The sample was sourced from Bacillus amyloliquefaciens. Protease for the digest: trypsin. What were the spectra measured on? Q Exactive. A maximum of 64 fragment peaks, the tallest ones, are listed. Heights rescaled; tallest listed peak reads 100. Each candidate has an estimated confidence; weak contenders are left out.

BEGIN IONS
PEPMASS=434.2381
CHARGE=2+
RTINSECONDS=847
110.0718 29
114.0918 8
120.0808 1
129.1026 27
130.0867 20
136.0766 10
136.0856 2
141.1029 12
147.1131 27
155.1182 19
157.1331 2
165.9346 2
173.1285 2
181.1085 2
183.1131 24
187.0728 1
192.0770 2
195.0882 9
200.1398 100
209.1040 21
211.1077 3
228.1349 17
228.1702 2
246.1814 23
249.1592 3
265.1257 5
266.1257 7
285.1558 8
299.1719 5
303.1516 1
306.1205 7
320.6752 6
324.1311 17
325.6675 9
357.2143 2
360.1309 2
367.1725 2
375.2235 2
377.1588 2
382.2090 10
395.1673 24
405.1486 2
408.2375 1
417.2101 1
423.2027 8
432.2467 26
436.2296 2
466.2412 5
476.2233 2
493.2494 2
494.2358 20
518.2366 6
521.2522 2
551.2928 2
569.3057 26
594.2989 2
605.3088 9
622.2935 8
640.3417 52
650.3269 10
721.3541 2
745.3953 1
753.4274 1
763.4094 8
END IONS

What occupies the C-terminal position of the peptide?
Residue: lysine (K).

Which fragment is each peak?
y1 (147.1131) | y2 (246.1814) | y3 (375.2235) | y4 (432.2467) | y5 (569.3057) | y5²⁺ (285.1558) | y6 (640.3417) | y6²⁺ (320.6752) | y7 (753.4274) | b2 (228.1349) | b3 (299.1719) | b4 (436.2296) | b5 (493.2494) | b6 (622.2935) | b7 (721.3541) | y1-H2O (129.1026) | y1-NH3 (130.0867) | y2-H2O (228.1702) | y3-H2O (357.2143) | y5-H2O (551.2928) | b2-NH3 (211.1077) | b5-NH3 (476.2233) | a2 (200.1398) | a4 (408.2375) | a6 (594.2989) | int. AH-CO (181.1085) | int. GE (187.0728) | int. HG (195.0882) | int. AH (209.1040) | int. AHG (266.1257) | int. HGE-H2O (306.1205) | int. HGE (324.1311) | int. AHGE (395.1673) | imm. H (110.0718)

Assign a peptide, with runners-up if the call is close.
1. NIAHGEVK (99%)

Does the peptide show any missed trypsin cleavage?
None present.

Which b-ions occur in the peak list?
b2, b3, b4, b5, b6 and b7.

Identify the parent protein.
Glycine--tRNA ligase beta subunit (glyS, A0AAP7TAK8), residues 39 to 46.